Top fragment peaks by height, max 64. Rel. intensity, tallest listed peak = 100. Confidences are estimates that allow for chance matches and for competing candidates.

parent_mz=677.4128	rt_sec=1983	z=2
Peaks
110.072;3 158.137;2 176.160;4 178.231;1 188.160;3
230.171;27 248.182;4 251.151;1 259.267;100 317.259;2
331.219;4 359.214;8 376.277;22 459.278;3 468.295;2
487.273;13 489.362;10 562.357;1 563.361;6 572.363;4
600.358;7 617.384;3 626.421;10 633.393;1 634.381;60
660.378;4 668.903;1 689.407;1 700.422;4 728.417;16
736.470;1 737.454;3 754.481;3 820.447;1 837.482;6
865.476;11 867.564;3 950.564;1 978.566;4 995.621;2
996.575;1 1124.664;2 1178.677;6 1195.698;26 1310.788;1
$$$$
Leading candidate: (+229.16)-EQLQHLK(+229.16), strong
Modified residues: a TMT 6/10/11-plex tag on the N-terminus and a TMT 6/10/11-plex tag on K7; Monoisotopic mass: 1352.8182 Da; Precursor mass error: -5.3 ppm; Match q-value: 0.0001; Species: Bacillus subtilis; Neutral mass: 1352.811 Da; Order not shown by the fragments: none
Fragment assignments:
* 230.17 = intact tag
* 376.28 = y1
* 728.42 = b4
* 487.27 = b2
* 865.48 = b5
* 626.42 = y3
* 489.36 = y2
* 359.21 = b1
* 600.36 = b3
* 837.48 = a5
* 978.57 = b6
* 572.36 = a3
* 700.42 = a4
* 331.22 = a1
* 754.48 = y4
* 867.56 = y5
* 459.28 = a2
* 110.07 = imm(H)
* 737.45 = y4-17
* 995.62 = y6
* 668.90 = prec-17^2
* 736.47 = y4-18
* 950.56 = a6

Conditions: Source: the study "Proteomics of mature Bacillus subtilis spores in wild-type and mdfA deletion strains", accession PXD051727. The sample under study is from Bacillus subtilis PY79. Digestion: trypsin. Instrument of acquisition: Orbitrap Fusion.